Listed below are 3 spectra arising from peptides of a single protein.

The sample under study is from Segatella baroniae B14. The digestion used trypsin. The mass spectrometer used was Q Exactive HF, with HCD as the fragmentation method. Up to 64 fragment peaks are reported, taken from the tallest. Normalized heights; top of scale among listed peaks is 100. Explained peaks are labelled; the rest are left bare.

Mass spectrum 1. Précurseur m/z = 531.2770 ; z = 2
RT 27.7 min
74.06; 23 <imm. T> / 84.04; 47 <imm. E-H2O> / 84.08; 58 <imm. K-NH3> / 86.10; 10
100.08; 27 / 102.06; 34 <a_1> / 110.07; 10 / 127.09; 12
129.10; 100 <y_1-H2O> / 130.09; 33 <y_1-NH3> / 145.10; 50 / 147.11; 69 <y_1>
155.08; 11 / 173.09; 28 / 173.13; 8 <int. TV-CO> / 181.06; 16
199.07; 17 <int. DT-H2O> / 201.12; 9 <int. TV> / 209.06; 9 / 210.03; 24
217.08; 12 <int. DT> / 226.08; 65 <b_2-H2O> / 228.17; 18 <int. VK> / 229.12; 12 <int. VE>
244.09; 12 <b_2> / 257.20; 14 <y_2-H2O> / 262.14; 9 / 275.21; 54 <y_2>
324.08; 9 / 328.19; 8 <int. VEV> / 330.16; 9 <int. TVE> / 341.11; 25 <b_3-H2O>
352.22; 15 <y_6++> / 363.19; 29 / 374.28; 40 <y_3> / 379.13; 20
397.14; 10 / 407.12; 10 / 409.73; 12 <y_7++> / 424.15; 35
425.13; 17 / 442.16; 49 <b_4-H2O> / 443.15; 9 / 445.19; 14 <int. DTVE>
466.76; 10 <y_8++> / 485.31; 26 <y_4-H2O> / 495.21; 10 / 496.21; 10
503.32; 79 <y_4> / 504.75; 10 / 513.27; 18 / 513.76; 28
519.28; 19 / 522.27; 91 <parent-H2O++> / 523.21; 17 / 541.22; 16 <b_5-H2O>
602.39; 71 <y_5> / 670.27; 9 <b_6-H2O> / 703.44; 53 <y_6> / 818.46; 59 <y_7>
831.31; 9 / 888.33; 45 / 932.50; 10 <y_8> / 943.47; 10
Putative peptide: ENDTVEVKK
Probability: 0.99
Alternative assignments: none

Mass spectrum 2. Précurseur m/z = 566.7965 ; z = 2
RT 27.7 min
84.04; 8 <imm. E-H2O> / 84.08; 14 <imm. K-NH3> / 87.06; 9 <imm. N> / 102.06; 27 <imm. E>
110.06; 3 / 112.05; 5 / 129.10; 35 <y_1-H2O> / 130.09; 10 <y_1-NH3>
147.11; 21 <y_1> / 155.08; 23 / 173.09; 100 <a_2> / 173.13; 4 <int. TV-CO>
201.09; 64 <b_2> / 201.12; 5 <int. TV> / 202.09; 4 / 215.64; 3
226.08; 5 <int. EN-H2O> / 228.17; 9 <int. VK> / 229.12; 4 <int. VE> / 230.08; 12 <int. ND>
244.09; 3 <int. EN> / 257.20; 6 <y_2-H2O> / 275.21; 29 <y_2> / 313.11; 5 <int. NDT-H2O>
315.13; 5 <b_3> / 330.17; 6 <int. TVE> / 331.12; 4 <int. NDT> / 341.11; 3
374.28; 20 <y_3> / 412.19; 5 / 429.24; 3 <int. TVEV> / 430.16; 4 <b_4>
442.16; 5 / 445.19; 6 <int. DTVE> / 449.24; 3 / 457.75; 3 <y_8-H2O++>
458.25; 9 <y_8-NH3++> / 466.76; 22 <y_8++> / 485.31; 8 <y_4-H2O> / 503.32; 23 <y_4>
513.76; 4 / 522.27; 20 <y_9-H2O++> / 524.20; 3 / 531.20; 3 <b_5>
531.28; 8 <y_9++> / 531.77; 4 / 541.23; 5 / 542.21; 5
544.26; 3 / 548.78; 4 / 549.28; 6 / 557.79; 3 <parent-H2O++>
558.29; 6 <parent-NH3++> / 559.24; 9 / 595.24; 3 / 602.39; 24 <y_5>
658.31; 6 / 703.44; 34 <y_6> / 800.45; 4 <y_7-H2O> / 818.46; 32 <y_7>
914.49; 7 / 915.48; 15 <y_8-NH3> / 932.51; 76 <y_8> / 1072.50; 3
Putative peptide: AENDTVEVKK
Probability: 0.99
Alternative assignments: none

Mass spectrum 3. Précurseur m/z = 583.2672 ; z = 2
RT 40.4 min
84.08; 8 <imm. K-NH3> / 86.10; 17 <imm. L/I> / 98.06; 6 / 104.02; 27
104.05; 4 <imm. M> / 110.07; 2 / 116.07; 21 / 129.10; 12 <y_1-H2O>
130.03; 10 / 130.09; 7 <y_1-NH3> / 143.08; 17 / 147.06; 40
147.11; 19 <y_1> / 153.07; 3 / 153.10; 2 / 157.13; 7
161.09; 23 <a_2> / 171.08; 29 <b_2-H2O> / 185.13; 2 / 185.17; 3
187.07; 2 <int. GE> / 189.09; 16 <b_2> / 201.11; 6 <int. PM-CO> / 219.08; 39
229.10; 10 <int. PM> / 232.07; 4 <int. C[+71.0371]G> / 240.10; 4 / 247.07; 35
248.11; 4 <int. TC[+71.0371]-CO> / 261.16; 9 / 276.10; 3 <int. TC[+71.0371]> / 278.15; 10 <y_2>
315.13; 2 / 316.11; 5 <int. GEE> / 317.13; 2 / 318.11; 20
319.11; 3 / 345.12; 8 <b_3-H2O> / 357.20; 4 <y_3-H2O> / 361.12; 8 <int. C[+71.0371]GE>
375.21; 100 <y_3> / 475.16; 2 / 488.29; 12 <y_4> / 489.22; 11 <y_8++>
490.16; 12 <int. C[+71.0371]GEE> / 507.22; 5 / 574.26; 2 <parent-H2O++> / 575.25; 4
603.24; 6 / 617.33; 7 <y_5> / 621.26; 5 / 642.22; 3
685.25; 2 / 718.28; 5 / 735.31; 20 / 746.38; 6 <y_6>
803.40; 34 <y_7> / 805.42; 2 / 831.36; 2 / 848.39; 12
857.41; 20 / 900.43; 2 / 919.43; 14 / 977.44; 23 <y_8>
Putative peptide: STC[+71.0371]GEEIPMK
Probability: 0.90
Alternative assignments: none

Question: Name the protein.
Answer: Deoxyribose-phosphate aldolase (deoC, D8DXN3).

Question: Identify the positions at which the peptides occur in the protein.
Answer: AENDTVEVKK (60-69), ENDTVEVKK (61-69), STCGEEIPMK (191-200).

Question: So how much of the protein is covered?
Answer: 6% coverage, from 20 of 321 residues.